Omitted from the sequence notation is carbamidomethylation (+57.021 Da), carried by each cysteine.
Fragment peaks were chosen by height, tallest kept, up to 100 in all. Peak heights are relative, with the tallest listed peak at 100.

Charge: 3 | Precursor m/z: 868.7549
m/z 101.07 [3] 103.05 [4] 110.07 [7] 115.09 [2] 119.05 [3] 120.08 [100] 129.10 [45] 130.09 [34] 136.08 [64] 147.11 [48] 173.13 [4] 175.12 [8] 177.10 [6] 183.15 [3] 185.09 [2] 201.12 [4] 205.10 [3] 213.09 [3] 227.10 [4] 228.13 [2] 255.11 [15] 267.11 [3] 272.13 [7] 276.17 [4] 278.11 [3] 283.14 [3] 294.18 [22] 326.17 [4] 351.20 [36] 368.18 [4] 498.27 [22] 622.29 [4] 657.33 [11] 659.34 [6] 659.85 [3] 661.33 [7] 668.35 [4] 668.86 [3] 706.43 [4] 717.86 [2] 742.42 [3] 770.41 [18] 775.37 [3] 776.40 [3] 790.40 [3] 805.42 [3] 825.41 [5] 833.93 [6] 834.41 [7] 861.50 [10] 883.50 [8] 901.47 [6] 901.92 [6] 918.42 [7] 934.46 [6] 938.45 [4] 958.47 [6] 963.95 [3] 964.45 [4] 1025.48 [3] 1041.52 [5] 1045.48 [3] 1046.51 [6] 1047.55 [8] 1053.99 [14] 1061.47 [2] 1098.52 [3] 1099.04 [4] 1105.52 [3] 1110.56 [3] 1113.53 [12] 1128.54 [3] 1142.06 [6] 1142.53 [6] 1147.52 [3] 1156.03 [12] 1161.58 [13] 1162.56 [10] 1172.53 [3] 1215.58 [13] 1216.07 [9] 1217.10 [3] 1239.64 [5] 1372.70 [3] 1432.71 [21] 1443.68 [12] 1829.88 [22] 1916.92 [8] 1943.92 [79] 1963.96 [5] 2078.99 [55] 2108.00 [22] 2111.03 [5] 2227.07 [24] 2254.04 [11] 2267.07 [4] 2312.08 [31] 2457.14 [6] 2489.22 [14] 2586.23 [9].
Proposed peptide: DRLNSAIIYDRDFSYNYFGFK - high, 99%
Modified residues: none; Chemical formula: C121H170N30O35; Bonds covered: 16 of 20; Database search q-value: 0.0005; Protein's organism: Rattus norvegicus
Fragment annotation:
* 120.08 = immonium F
* 129.10 = y1-18
* 130.09 = y1-17
* 136.08 = immonium Y
* 147.11 = y1
* 177.10 = internal-FG-28
* 205.10 = internal-FG
* 228.13 = internal-LN
* 255.11 = b2-17
* 272.13 = b2
* 276.17 = y2-18
* 278.11 = internal-YN
* 294.18 = y2
* 351.20 = y3
* 498.27 = y4
* 657.33 = b6
* 659.34 = b11^2
* 661.33 = y5
* 742.42 = a7
* 770.41 = b7
* 775.37 = y6
* 790.40 = b13^2
* 825.41 = b14-17^2
* 883.50 = b8
* 938.45 = y7
* 963.95 = b16-17^2
* 964.45 = b16-17^2 iso1
* 1025.48 = y8
* 1045.48 = b17-17^2
* 1053.99 = b17^2
* 1147.52 = b19-17^2
* 1156.03 = b19^2
* 1161.58 = b10
* 1172.53 = y9
* 1432.71 = b12
* 1443.68 = y11
* 1829.88 = b15
* 1943.92 = b16
* 2254.04 = b18
* 2489.22 = y20

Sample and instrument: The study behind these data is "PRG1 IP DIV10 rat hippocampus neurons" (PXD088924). The origin of the sample is Rattus norvegicus. Recorded for this sample: material: primary hippocampal neurons, immunoprecipitate; time: 10 days in vitro. The digestion used trypsin. Acquired on Q Exactive HF-X. Fragments with a clear isotope pattern were recalculated as singly charged ions.